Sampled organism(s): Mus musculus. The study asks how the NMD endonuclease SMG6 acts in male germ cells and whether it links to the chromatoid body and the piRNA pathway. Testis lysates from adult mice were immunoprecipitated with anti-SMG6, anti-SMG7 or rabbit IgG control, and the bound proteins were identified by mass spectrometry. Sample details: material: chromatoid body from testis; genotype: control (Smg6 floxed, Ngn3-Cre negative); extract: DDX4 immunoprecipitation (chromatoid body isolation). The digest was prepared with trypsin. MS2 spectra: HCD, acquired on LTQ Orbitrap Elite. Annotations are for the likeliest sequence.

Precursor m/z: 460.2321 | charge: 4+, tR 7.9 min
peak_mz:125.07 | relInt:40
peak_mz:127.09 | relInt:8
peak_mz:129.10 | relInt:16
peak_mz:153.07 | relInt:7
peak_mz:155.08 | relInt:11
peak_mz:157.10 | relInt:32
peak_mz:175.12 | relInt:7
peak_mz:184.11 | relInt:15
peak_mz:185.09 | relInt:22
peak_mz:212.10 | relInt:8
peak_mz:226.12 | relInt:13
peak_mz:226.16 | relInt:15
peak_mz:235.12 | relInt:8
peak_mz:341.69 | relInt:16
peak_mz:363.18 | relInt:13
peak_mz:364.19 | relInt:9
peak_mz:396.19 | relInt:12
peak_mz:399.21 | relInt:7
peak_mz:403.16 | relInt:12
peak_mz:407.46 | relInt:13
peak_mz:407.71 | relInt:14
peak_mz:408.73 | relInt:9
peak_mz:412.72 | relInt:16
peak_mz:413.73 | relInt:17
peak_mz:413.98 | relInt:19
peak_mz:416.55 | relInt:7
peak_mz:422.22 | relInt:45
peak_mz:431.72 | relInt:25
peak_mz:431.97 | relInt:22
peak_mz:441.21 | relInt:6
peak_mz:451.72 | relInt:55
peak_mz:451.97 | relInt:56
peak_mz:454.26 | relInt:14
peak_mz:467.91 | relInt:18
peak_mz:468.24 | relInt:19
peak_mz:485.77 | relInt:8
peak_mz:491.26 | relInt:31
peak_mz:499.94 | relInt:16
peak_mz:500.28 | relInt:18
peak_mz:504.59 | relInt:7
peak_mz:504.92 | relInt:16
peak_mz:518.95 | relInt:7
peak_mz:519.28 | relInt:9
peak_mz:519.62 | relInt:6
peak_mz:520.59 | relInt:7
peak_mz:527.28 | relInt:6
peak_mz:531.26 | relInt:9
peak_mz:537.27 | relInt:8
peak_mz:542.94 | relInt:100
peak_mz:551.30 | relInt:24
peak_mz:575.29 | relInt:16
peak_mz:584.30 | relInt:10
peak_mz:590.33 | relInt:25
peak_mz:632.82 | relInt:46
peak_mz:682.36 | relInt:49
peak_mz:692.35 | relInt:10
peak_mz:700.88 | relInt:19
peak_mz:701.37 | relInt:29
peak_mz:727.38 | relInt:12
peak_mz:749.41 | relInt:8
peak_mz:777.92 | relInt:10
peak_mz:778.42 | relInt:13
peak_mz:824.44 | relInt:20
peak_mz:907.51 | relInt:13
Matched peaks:
y1 +R	175.12
y4 +STQ	491.26
y5 +V	590.33
y7 +PH	824.44
y7(2+)	412.72
y9(2+) +TQ	527.28
y10(2+) +N	584.30
y11(2+) +P	632.82
y11(3+)	422.22
y12(3+) +H	467.91
y14(3+) +PQ	542.94
y14(4+)	407.46
y15(3+) +P	575.29
y15(4+)	431.72
b2 +NP	212.10
y8-17(2+)	468.24
y12-18(2+)	692.35
a2	184.11
internal PQH	363.18
internal PNTQ	441.21
y14(4+) isotope	407.71
y15(4+) isotope	431.97
Top candidate: NPPQHPNTQPHVSTQR (confidence 99%)
Modified residues: none
Calculated mass: 1836.8979 Da
Intensity explained: 41%
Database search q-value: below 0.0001
Species: Mus musculus
Precursor neutral mass: 1836.899 Da